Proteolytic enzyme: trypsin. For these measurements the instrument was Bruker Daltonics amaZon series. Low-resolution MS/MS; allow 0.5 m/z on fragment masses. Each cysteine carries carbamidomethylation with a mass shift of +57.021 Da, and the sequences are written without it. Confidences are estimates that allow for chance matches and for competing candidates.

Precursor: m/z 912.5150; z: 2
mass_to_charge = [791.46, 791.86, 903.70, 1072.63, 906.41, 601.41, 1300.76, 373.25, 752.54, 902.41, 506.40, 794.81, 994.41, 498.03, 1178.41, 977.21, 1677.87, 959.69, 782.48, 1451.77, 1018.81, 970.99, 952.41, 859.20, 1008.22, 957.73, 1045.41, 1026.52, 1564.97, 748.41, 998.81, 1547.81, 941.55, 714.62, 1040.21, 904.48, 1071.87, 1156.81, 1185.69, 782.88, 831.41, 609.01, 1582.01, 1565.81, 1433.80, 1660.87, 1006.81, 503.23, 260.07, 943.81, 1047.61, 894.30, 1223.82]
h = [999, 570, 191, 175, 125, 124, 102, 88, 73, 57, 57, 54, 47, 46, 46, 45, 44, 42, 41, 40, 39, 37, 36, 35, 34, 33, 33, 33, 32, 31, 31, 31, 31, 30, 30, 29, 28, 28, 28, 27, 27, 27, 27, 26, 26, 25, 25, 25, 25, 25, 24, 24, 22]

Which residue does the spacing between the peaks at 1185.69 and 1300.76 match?
A difference of 115.07 is observed; it matches aspartate (D), residue mass 115.03.

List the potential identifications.
EIPLADLDENIDIILK
Est. probability: 99%

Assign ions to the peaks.
y(14)²⁺ 791.46, precursor-H2O²⁺ 903.70, y(9) 1072.63, y(5) 601.41, y(11) 1300.76, y(3) 373.25, b(7) 752.54, b(5)-H2O 506.40, b(15) 1677.87, y(14)-H2O²⁺ 782.48, b(13) 1451.77, y(8) 957.73, b(14)-NH3 1547.81, y(6) 714.62, y(10) 1185.69, y(14) 1582.01, b(13)-H2O 1433.80, b(15)-NH3 1660.87